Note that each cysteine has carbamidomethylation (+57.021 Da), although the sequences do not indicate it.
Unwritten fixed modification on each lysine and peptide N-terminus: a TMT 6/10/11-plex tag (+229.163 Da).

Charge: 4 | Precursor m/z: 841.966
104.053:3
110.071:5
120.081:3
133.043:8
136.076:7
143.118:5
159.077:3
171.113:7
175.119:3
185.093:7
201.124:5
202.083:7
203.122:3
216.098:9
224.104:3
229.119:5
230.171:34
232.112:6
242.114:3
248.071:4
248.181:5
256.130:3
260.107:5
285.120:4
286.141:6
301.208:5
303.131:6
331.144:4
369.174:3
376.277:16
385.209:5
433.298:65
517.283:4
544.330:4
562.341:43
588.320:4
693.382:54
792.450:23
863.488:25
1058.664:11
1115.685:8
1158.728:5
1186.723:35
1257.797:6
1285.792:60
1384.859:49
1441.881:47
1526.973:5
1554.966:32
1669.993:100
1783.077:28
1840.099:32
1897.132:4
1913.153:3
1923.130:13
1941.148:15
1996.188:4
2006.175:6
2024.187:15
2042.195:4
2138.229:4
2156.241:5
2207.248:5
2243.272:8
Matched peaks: 376.28 y_1 +K, 433.30 y_2 +G, 562.34 y_3 +E, 693.38 y_4 +M, 792.45 y_5 +V, 863.49 y_6 +A, 301.21 b_1 +A, 517.28 b_3 +SE, 588.32 b_4 +A, 1058.66 b_6 +IK, 1115.69 b_7 +G, 1186.72 b_8 +A, 1285.79 b_9 +V, 1384.86 b_10 +V, 1441.88 b_11 +G, 1554.97 b_12 +I, 1669.99 b_13 +D, 1783.08 b_14 +L, 1840.10 b_15 +G, 1941.15 b_16 +T, 2042.20 b_17 +T, 2156.24 b_18 +N, 2243.27 b_19 +S, 544.33 y_3-H2O, 1923.13 b_16-H2O, 2024.19 b_17-H2O, 2138.23 b_18-H2O, 1158.73 a_8, 1257.80 a_9, 1526.97 a_12, 1913.15 a_16, 143.12 AV-CO internal, 159.08 GT internal, 171.11 AV internal, 201.12 ID-CO internal, 202.08 NS internal, 216.10 TN internal, 229.12 ID internal, 232.11 CV-CO internal, 248.07 SC internal, 260.11 CV internal, 285.12 TNS-H2O internal, 286.14 GID internal, 303.13 TNS internal, 331.14 CVA internal, 385.21 VGID internal, 104.05 imm. M, 133.04 imm. C(cam), 230.17 whole tag
Rank 1: ASEAIKGAVVGIDLGTTNSCVAVMEGK
Assignment confidence: 99%
Lower-ranked matches: none in contention
Formula: C136[13C]12H253N34[15N]3O46S2
Theoretical neutral mass: 3363.8350 Da
Backbone bonds with an ion: 23 of 26
Protein: Stress-70 protein, mitochondrial (HSPA9, P38646)
Measured neutral mass: 3363.835 Da
Residues whose order the peaks leave open: S2-E3, I5-K6, C20-V21

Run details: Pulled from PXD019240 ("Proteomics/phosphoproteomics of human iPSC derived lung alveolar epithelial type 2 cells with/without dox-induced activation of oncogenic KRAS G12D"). Material from Homo sapiens was analysed. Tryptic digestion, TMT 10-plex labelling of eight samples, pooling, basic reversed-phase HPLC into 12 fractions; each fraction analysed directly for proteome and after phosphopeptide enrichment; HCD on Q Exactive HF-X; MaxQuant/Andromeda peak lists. The sample: strain: iPSC line with NKX2-1 GFP and SFTPC tdTomato reporters; material: iPSC-derived alveolar epithelial type 2 cells; genotype: doxycycline-inducible KRAS G12D in AAVS1; extract: whole proteome; tmt mix: doxycycline vs vehicle. The sample was digested using trypsin. What were the spectra measured on? Q Exactive HF-X. Processing: isotope clusters collapsed and converted to charge 1; other peaks left as measured.